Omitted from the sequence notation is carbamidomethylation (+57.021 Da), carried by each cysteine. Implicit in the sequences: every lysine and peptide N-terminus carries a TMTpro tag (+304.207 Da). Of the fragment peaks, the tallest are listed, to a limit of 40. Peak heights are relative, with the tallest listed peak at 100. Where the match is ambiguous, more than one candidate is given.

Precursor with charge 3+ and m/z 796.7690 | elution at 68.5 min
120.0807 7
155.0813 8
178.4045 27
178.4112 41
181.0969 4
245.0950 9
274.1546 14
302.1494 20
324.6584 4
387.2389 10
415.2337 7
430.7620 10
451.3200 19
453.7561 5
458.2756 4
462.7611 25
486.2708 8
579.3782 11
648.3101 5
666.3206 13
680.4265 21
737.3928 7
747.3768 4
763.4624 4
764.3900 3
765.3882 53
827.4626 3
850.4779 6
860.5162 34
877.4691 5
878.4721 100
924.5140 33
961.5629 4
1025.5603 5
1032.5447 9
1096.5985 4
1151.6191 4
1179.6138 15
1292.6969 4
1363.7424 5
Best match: CNSVLPGFIATPM[Oxidation]TQK, confident
Monoisotopic mass: 2387.2838 Da
Explained intensity: 80%
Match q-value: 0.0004
Protein match: (3R)-3-hydroxyacyl-CoA dehydrogenase (HSD17B8, Q92506)
Taxon: Homo sapiens
Precursor neutral mass: 2387.285 Da
Order not shown by the fragments: C1-S3, P6-G7
Ions assigned:
878.4721 → b_5
765.3882 → b_4
860.5162 → y_5-CH4SO
924.5140 → y_5
462.7611 → y_5 2+
680.4265 → y_3
302.1494 → internal PGF
451.3200 → y_1
1179.6138 → b_8
666.3206 → b_3
579.3782 → y_2
430.7620 → y_5-CH4SO 2+
245.0950 → internal PM[Oxidation]
1032.5447 → b_7
486.2708 → internal PGFIA
155.0813 → internal PG
120.0807 → imm. F
415.2337 → internal LPGF
737.3928 → a_4
850.4779 → a_5
1025.5603 → y_6
648.3101 → b_3-H2O
453.7561 → y_5-H2O 2+
1363.7424 → b_10
961.5629 → y_6-CH4SO
763.4624 → y_4-CH4SO
1292.6969 → b_9
1151.6191 → a_8
1096.5985 → y_7
747.3768 → b_4-H2O
827.4626 → y_4

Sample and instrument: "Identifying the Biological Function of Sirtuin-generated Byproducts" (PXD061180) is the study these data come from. Organism(s): Homo sapiens. Conditions of this sample: strain: HCT116; material: cell lysate; extract: soluble fraction after 48-58 °C heat gradient; multiplexed treatments: water control, O-acetyl-ADP-ribose, ADP-ribose, nicotinamide, NAD, AMP (1 mM each). Digested with trypsin. Acquisition: HCD on Orbitrap Fusion Lumos.